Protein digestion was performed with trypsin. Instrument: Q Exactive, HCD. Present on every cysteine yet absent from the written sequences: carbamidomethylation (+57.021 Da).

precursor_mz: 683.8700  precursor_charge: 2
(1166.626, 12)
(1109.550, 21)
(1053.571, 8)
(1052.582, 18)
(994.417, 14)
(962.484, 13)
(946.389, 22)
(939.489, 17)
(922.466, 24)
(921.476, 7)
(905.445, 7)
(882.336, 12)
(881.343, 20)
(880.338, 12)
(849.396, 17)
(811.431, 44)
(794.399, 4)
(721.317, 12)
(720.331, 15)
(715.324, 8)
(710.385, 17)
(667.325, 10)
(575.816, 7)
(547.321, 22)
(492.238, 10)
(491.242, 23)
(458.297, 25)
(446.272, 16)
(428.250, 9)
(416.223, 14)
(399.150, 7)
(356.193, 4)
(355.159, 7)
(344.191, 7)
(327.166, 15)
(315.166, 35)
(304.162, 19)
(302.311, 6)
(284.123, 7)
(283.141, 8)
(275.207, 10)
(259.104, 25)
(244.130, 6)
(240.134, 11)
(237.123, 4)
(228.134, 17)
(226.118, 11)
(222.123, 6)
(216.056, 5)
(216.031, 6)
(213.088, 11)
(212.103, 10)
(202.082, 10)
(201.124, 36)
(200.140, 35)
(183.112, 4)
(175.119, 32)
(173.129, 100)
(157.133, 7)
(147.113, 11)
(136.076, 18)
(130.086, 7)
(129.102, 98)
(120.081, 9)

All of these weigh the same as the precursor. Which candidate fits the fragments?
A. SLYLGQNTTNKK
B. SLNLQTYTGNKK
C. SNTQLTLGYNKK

The answer is SLNLQTYTGNKK, option B. Matched b and y ions stand at 4 for A, 13 for B and 3 for C.

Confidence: 99%
Fragment ions:
  129.10 y1-H2O
  130.09 y1-NH3
  136.08 imm Y
  147.11 y1
  173.13 a2
  183.11 b2-H2O
  201.12 b2
  275.21 y2
  315.17 b3
  356.19 internal NLQ
  428.25 b4
  446.27 y4
  547.32 y5
  710.39 y6
  794.40 y7-NH3
  811.43 y7
  921.48 b8
  922.47 y8-NH3
  939.49 y8
  1052.58 y9
  1166.63 y10